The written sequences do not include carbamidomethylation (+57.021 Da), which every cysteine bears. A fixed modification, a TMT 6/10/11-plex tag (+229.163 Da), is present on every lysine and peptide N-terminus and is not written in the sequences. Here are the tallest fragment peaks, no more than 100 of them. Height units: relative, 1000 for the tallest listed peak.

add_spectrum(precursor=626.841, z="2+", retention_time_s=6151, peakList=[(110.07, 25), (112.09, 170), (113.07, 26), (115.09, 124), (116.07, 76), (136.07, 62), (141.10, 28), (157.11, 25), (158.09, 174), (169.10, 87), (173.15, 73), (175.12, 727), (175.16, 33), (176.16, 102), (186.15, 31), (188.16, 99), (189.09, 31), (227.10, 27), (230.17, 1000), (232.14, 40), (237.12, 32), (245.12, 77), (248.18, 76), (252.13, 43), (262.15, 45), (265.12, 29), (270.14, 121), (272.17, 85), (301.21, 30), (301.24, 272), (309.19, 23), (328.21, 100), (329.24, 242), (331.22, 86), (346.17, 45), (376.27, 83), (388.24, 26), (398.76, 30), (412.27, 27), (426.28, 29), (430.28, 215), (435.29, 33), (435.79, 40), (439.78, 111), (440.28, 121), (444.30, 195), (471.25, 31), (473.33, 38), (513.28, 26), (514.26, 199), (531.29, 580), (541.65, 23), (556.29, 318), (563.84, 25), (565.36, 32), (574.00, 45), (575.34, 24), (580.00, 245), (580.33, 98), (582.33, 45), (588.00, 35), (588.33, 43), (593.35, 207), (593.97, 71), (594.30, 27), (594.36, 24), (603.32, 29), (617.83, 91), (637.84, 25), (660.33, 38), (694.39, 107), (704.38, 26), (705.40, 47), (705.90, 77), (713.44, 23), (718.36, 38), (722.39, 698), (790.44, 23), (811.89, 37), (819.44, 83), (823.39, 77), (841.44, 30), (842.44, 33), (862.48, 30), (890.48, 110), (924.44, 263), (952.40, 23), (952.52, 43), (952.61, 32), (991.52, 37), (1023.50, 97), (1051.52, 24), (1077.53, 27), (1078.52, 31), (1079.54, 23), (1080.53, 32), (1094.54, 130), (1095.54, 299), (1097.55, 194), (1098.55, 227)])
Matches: {"VTYEPATSR": 0.99}
PTMs: only the fixed ones; Calculated mass: 1251.6662 Da; Matched intensity: 59%; Source protein: Cilia- and flagella-associated protein 52 (CHLRE_12g489750v5, A0A2K3D260); Residues: 321-329; Species: Chlamydomonas reinhardtii; Residues whose order the peaks leave open: none
Interpreted peaks: imm R-NH3 = 112.09, imm Y = 136.07, int. PA-CO = 141.10, y1-H2O = 157.11, y1-NH3 = 158.09, int. PA = 169.10, y1 = 175.12, int. TS = 189.09, int. EP = 227.10, cleaved tag = 230.17, int. TY-CO = 237.12, y2-NH3 = 245.12, int. PAT-H2O = 252.13, y2 = 262.15, int. TY = 265.12, int. PAT = 270.14, a1 = 301.24, b1 = 329.24, y3-NH3 = 346.17, b2-H2O = 412.27, b2 = 430.28, y5-H2O = 513.28, y5-NH3 = 514.26, y5 = 531.29, a3 = 565.36, b3-H2O = 575.34, b3 = 593.35, precursor-H2O 2+ = 617.83, y6 = 660.33, a4 = 694.39, b4-H2O = 704.38, b4 = 722.39, b5 = 819.44, y7 = 823.39, a6 = 862.48, b6 = 890.48, y8 = 924.44, b7 = 991.52

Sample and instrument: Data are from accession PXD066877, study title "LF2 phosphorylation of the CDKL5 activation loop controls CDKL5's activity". The biological material was derived from Chlamydomonas reinhardtii. Sample conditions: method: TMT 6-plex, Q Exactive Plus. Protease used: trypsin. These are HCD spectra.